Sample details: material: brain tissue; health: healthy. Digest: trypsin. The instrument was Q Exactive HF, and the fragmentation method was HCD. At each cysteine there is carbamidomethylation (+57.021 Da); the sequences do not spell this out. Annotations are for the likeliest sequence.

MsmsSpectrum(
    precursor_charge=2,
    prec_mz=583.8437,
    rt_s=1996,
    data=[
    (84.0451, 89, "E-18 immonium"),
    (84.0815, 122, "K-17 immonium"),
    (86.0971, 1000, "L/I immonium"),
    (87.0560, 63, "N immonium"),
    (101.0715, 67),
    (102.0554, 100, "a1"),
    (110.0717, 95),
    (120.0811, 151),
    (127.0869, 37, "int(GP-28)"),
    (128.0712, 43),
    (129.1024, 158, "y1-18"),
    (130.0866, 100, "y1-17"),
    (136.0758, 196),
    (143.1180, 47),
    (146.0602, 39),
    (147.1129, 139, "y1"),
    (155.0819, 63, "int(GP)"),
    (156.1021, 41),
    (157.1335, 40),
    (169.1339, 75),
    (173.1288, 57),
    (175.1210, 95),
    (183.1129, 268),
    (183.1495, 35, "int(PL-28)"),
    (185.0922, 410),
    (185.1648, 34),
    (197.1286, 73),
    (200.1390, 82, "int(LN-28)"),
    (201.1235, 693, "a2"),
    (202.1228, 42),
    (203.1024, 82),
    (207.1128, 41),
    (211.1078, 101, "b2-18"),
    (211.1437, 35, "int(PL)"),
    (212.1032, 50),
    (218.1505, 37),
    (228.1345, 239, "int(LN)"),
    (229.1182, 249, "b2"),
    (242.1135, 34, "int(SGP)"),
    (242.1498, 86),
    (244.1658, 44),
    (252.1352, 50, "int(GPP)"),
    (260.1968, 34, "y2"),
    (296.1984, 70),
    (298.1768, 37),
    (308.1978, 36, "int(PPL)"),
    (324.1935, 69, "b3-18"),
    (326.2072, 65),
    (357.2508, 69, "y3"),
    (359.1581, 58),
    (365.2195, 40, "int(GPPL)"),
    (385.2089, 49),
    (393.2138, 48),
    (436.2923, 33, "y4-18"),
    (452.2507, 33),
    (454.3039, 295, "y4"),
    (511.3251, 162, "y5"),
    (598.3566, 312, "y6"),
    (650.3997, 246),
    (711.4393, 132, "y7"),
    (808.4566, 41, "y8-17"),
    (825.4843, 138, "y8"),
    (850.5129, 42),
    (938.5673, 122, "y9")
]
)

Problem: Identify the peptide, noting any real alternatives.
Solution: EVLNISGPPLK
Estimated probability: 99%

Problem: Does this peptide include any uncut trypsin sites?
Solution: The peptide contains none.

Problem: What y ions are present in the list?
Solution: y1, y2, y3, y4, y5, y6, y7, y8 and y9.

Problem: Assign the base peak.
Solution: The peak at m/z 86.0971 is assigned to L/I immonium, which represents the immonium ion of leucine or isoleucine.

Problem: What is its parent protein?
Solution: Cytosol aminopeptidase (LAP3, A0ABI7ZES9), residues 69 to 79.